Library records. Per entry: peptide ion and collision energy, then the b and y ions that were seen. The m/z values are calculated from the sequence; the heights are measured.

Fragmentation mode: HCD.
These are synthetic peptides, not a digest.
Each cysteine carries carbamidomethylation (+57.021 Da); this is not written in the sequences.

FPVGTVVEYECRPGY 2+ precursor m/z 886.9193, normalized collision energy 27
[1172.50,100] [y(9)+]
[1073.44,73] [y(8)+]
[1429.64,71] [y(12)+]
[813.39,70] [y(14)++]
[245.13,66] [b(2)+]
[944.39,53] [y(7)+]
[1271.57,37] [y(10)+]
[601.33,34] [b(6)+]
[344.20,31] [b(3)+]
[652.29,30] [y(5)+]
[1528.71,29] [y(13)+]
[502.27,24] [b(5)+]
[781.33,22] [y(6)+]
[336.16,21] [y(3)+]
[1372.62,19] [y(11)+]
[401.22,18] [b(4)+]
[700.40,15] [b(7)+]
[719.35,12] [b(12)++]
[829.45,12] [b(8)+]
[492.26,10] [y(4)+]
[1437.68,7] [b(12)+]
[1121.55,5] [b(10)+]
[796.38,4] [b(14)++]
[764.86,3] [y(13)++]
[992.51,3] [b(9)+]
[767.87,1] [b(13)++]
[1281.58,1] [b(11)+]

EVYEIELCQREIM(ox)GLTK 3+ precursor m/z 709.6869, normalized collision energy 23
[747.38,100] [y(12)++]
[803.92,95] [y(13)++]
[949.97,93] [y(15)++]
[868.44,58] [y(14)++]
[682.85,36] [y(11)++]
[229.12,21] [b(2)+]
[626.31,21] [y(10)++]
[634.31,11] [b(5)+]
[521.22,6] [b(4)+]
[147.11,4] [y(1)+]
[546.30,4] [y(9)++]
[248.16,3] [y(2)+]
[392.18,3] [b(3)+]
[565.30,3] [y(5)+]
[678.39,3] [y(6)+]
[999.51,3] [y(16)++]
[482.27,2] [y(8)++]
[418.27,1] [y(4)+]

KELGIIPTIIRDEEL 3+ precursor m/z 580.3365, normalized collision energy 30
[541.33,100] [b(5)+]
[654.42,99] [b(6)+]
[543.30,79] [y(9)++]
[774.40,46] [y(6)+]
[804.45,37] [b(14)++]
[1085.58,37] [y(9)+]
[132.10,32] [y(1)+]
[887.48,27] [y(7)+]
[988.53,25] [y(8)+]
[661.32,17] [y(5)+]
[852.52,14] [b(8)+]
[739.93,11] [b(13)++]
[371.23,10] [b(3)+]
[258.14,7] [b(2)+]
[428.25,7] [b(4)+]
[965.60,4] [b(9)+]
[376.24,3] [b(7)++]
[599.84,3] [y(10)++]
[617.90,3] [b(11)++]
[261.14,2] [y(2)+]
[444.25,2] [y(7)++]
[675.41,2] [b(12)++]
[426.76,1] [b(8)++]

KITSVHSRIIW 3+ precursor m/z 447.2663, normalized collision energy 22
[606.35,100] [y(10)++]
[549.81,84] [y(9)++]
[568.35,63] [b(10)++]
[674.40,38] [y(5)+]
[205.10,34] [y(1)+]
[406.23,30] [y(6)++]
[333.70,20] [b(6)++]
[511.81,17] [b(9)++]
[529.33,14] [b(5)+]
[811.46,8] [y(6)+]
[318.18,6] [y(2)+]
[455.27,6] [b(8)++]
[455.77,6] [y(7)++]
[499.28,6] [y(8)++]
[587.37,5] [y(4)+]
[242.19,3] [b(2)+]
[430.27,3] [b(4)+]
[377.22,2] [b(7)++]
[997.56,1] [y(8)+]

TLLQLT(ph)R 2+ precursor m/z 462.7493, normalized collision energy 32
[215.14,100] [b(2)+]
[710.36,72] [y(5)+]
[175.12,27] [y(1)+]
[469.22,7] [y(3)+]
[597.28,6] [y(4)+]
[328.22,5] [b(3)+]
[355.68,4] [y(5)++]
[823.44,3] [y(6)+]